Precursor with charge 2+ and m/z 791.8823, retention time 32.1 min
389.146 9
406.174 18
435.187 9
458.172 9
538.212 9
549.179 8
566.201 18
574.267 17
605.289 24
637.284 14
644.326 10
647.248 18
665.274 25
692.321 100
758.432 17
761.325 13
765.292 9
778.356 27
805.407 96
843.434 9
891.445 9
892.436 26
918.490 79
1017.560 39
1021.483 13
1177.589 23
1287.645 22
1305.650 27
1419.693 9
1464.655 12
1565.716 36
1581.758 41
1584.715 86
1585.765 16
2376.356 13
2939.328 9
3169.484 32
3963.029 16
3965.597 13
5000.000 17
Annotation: 389.146 (b3-NH3) | 406.174 (b3) | 538.212 (a4) | 549.179 (b4-NH3) | 566.201 (b4) | 605.289 (y7) | 644.326 (y13-H2O^2) | 665.274 (b5) | 692.321 (y8) | 761.325 (b6-NH3) | 778.356 (b6) | 805.407 (y9) | 891.445 (b7) | 918.490 (y10) | 1017.560 (y11) | 1177.589 (y12) | 1287.645 (y13-H2O) | 1305.650 (y13) | 1419.693 (y14)
Proposed sequence: YNQC[Carbamidomethyl]VIISGESGAGK
Match probability: 99%
Calculated mass: 1581.7457 Da | Share of listed intensity explained: 57% | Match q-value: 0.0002 | Neutral mass: 1581.750 Da | Residues whose order the peaks leave open: G9-K15

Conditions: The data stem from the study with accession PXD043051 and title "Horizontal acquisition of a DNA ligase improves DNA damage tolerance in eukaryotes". Organism: Adineta vaga. Sample conditions: material: whole animal soluble protein extract. The protein sample was treated with trypsin for digestion. Spectra from timsTOF Pro.